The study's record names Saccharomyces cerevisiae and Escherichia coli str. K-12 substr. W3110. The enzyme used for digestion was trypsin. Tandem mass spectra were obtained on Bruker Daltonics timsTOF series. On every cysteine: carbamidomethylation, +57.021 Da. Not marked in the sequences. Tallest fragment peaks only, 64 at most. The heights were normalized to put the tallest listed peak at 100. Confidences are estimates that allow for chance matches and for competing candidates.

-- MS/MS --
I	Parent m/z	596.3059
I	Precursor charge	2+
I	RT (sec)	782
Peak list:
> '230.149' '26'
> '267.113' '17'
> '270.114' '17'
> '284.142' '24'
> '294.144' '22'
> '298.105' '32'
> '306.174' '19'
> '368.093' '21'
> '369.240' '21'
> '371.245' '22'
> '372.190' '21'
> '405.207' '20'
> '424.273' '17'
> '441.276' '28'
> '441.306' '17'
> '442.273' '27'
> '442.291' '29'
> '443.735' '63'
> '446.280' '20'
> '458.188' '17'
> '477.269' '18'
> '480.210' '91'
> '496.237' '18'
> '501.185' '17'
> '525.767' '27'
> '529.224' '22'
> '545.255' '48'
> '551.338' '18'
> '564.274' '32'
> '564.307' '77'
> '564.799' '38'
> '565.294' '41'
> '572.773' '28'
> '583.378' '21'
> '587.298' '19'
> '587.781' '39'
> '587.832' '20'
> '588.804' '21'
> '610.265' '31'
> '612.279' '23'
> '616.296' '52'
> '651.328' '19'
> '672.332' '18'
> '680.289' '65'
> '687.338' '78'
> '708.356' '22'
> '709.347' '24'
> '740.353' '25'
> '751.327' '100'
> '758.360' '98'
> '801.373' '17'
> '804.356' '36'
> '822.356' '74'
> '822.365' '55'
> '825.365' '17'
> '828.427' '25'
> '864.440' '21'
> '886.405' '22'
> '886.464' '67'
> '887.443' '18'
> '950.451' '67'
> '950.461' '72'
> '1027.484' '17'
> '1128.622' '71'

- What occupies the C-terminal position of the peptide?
  Lysine, symbol K.

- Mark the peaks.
  294.144 [y2]; 480.210 [y4]; 680.289 [y6]; 751.327 [y7]; 822.365 [y8]; 950.461 [y9]; 441.276 [b5]; 230.149 [y2-CH4SO]; 545.255 [y5-CH4SO]; 758.360 [y8-CH4SO]; 804.356 [y8-H2O]; 886.464 [y9-CH4SO]; 1027.484 [b11-H2O]; 564.307 [p-CH4SO^2]; 587.298 [p-H2O^2]

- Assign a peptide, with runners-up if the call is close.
  AAVKAAAEGEM[Oxidation]K - 99%

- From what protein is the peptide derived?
  Glyceraldehyde-3-phosphate dehydrogenase A (gapA, P0A9B4, Escherichia coli), residues 258 to 269.

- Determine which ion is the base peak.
  The ion observed at m/z 751.327 is y7. It represents the last 7 residues (AAEGEMK), charge 1+.

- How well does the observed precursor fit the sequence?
  Error +0.6 ppm vs. calculated m/z 596.3055.

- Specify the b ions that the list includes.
  b5.